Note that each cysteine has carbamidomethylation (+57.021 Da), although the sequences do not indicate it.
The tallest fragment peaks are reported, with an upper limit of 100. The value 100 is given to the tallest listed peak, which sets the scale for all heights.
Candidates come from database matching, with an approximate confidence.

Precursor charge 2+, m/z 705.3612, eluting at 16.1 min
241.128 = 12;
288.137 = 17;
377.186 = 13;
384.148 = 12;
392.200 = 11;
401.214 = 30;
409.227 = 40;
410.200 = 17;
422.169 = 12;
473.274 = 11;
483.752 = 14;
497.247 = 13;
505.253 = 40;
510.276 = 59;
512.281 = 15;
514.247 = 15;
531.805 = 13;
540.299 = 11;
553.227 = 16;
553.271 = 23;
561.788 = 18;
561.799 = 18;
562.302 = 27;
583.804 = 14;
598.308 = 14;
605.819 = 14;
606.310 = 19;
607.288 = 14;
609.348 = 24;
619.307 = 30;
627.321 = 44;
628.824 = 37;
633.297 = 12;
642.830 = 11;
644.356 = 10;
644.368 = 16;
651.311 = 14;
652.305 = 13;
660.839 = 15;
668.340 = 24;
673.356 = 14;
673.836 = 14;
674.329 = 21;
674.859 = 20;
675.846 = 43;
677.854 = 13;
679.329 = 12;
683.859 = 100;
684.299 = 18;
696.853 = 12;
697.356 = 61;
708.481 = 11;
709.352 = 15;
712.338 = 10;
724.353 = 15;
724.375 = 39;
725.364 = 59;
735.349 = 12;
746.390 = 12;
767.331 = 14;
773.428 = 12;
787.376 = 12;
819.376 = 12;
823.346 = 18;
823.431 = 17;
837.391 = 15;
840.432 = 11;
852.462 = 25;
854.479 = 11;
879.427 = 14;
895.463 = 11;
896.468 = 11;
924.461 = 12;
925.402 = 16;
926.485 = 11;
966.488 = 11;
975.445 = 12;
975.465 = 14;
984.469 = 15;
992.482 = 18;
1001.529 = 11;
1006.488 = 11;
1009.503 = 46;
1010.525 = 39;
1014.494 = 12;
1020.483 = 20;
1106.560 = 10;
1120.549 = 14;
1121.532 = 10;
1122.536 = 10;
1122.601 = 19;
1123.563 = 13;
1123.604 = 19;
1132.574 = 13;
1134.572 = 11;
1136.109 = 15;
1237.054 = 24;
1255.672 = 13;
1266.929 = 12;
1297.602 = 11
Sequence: GVMINK(carb)DVTHPR
Estimated probability: 90%
Mods: carbamylation on K6
Formula: C59H100N20O18S
Calculated monoisotopic mass: 1408.7245 Da
Error: -11.8 ppm
Share of listed intensity explained: 29%
Backbone bonds with an ion: 8 of 11
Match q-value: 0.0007
Observed mass: 1408.708 Da
Order not shown by the fragments: G1-V2, H10-R12
Peak assignments: b(3)+ 288.137; y(3)-NH3+ 392.200; b(4)+ 401.214; y(3)+ 409.227; b(5)-H2O+ 497.247; y(8)++ 505.253; y(4)+ 510.276; y(9)++ 561.799; y(5)+ 609.348; y(10)++ 627.321; y(11)-NH3++ 668.340; precursor-NH3++ 696.853; y(6)+ 724.375; y(7)+ 895.463; y(7)+ isotope 896.468; b(9)-NH3+ 984.469; y(8)-NH3+ 992.482; y(8)+ 1009.503; b(10)-H2O+ 1120.549; b(10)-NH3+ 1121.532; b(10)-NH3+ isotope 1122.536; y(9)+ 1122.601; y(9)+ isotope 1123.604

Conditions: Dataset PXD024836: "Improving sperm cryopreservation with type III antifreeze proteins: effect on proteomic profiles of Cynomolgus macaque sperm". The proteins were cleaved with trypsin. The measurements were made on timsTOF Pro.